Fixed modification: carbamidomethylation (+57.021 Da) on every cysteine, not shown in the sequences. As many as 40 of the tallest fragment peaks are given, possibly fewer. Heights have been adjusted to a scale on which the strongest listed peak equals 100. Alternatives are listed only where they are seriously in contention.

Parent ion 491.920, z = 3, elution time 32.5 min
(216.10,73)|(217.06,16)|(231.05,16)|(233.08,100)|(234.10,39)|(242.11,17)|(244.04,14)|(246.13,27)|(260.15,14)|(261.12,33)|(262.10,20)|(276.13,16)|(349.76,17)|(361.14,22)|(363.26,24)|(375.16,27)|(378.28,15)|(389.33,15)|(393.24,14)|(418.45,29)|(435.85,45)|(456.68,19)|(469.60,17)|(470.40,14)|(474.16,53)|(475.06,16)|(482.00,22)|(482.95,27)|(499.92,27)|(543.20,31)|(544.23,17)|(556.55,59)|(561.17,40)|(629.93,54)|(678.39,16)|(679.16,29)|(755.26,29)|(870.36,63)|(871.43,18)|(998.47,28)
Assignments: 216.10: b2 | 870.36: y8 | 556.55: y10²⁺ | 629.93: y11²⁺ | 474.16: y4 | 435.85: y8²⁺ | 561.17: y5 | 755.26: y7 | 998.47: y9 | 499.92: y9²⁺ | 375.16: y3 | 363.26: b3 | 871.43: y8 M+1 | 349.76: y6²⁺ | 475.06: y4 M+1 | 378.28: y7²⁺ | 244.04: y2-H2O
Hits:
1) SQFLQN[Deamidated]GHSVLSR: 90%
Modifications: deamidation on N6
Molecular formula: C63H100N20O21
Explained intensity: 51%
Cleavages seen: 9 of 12
Precursor neutral mass: 1472.738 Da

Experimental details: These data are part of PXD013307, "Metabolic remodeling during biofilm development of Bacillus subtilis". The sample originates from Bacillus subtilis subsp. subtilis NCIB 3610 = ATCC 6051 = DSM 10. Sample conditions: strain: NCIB 3610; material: pellicle biofilm cells; time: 28 h. Protein digestion was performed with trypsin. Fragmentation = HCD. Expect fragment mass errors of up to 0.5 m/z.